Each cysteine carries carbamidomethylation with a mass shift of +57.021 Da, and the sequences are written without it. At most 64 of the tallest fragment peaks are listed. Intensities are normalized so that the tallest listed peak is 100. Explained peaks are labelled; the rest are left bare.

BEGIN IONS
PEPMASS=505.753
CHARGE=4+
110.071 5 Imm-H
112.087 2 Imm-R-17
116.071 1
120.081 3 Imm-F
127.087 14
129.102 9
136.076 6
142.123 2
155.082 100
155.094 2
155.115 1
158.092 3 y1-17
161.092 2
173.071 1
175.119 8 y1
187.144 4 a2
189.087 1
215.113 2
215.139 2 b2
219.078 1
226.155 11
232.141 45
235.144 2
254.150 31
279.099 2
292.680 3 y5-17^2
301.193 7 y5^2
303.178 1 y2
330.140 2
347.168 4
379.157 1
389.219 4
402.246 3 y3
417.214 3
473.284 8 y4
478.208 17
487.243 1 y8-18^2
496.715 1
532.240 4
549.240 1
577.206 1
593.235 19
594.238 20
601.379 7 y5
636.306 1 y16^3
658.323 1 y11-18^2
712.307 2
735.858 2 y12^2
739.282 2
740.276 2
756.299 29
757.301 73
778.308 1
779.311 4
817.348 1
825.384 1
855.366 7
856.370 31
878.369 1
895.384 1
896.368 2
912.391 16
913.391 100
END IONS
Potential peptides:
#1 ITSTFHQDVDGW[Dioxidation]KAVQR: moderate

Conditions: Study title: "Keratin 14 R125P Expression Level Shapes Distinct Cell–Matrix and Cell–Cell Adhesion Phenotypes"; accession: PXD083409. Taxonomy: Homo sapiens. Cleaved with trypsin. Analysis was carried out on Q Exactive HF.